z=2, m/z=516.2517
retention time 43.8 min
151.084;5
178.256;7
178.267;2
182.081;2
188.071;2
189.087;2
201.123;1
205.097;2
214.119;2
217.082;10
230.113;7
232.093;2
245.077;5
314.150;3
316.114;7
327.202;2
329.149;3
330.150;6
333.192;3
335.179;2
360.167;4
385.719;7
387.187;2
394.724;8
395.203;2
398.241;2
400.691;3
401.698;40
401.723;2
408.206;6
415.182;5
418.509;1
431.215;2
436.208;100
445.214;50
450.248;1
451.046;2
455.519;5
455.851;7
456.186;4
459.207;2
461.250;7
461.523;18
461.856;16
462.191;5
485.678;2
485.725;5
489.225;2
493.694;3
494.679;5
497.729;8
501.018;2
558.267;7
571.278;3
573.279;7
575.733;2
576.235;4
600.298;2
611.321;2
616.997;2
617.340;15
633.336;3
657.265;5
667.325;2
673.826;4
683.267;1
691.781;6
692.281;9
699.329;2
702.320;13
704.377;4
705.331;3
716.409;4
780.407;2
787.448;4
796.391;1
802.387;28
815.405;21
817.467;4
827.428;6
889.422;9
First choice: AASPFYRGY, probability 99%
Modified residues: none | Elemental formula: C49H66N12O13 | Theoretical neutral mass: 1030.4872 Da | Mass error: +1.6 ppm | Explained intensity: 43% | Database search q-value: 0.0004 | Protein: Glutamate--cysteine ligase catalytic subunit (GCLC, P48506) | Location: 281-289 | Stretches of unproven order: R7-G8
Ions assigned: y1+ 182.081, y3+ 395.203, y4+ 558.267, y5+ 705.331, y6+ 802.387, y6++ 401.698, y7+ 889.422, y7++ 445.214, b3+ 230.113, y7-H2O++ 436.208
Probable co-eluting peptide: SEIENVHGF/2 at m/z 516.24, with b2+ 217.082, y3+ 360.167, b4+ 459.207, y5+ 573.279, y6+ 702.320, y7+ 815.405

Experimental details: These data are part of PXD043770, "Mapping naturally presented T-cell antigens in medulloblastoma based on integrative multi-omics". Derived from Homo sapiens. Conditions of this sample: material: brain tumor tissue; clinical group: medulloblastoma; extract: HLA class I immunoprecipitation (W6/32). No protease digestion was performed before the peptides were measured. MS/MS on Orbitrap Fusion Lumos, fragmentation by CID.